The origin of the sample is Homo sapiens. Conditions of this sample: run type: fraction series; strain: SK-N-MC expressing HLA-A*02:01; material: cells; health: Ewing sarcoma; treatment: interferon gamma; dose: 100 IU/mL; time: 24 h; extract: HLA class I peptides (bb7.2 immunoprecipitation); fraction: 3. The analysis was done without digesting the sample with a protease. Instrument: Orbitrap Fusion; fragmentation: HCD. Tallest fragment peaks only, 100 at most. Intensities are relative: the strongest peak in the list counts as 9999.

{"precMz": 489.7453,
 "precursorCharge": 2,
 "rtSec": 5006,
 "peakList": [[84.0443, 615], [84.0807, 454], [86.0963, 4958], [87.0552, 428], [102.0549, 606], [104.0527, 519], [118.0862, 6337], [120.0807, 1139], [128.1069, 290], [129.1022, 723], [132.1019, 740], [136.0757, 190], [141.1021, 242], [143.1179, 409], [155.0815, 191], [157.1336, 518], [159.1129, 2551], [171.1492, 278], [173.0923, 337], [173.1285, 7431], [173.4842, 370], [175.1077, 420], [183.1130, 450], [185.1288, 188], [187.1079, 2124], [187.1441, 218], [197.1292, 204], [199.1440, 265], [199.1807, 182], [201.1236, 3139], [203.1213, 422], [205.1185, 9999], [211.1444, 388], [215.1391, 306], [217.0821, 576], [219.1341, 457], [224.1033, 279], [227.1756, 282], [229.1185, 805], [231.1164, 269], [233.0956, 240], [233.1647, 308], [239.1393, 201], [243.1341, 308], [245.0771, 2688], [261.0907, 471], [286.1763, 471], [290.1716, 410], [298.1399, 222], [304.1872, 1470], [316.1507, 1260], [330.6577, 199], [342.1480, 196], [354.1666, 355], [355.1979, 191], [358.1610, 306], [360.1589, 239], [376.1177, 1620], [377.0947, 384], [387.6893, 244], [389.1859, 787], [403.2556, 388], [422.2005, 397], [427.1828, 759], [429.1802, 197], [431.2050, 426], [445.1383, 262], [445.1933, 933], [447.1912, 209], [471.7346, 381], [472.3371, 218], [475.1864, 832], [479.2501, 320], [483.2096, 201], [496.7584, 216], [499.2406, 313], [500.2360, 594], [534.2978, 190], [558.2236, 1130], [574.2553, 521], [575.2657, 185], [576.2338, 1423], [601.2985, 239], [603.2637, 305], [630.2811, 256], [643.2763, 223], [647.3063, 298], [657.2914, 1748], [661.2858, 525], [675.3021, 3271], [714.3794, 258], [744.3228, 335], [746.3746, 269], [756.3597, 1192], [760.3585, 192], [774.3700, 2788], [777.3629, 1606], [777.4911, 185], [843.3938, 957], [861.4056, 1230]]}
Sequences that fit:
- SLDEMVVSV (99%)
Monoisotopic mass: 977.4739 Da | Precursor mass error: +2.1 ppm | Backbone bonds with an ion: 7 of 8 | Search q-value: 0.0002 | Protein match: Transmembrane protein 132B (TMEM132B, Q14DG7) | Stretches of unproven order: S1-L2
Fragment matches:
84.04,Imm-E-H2O
86.10,Imm-L/I
102.05,Imm-E
104.05,Imm-M
118.09,y1
171.15,int VV-CO
173.13,a2
183.11,b2-H2O
187.11,y2-H2O
199.14,int VV
201.12,b2
203.12,int MV-CO
205.12,y2
217.08,int DE-CO
229.12,int LD
231.12,int MV
233.10,int EM-CO
245.08,int DE
261.09,int EM
286.18,y3-H2O
298.14,b3-H2O
304.19,y3
316.15,b3
342.15,int EMV-H2O
358.16,int LDE
360.16,int EMV
376.12,int DEM
403.26,y4
427.18,b4-H2O
445.19,b4
475.19,int DEMV
534.30,y5
558.22,b5-H2O
576.23,b5
647.31,a6
657.29,b6-H2O
675.30,b6
746.37,a7
756.36,b7-H2O
760.36,y7-H2O
774.37,b7
843.39,b8-H2O
861.41,b8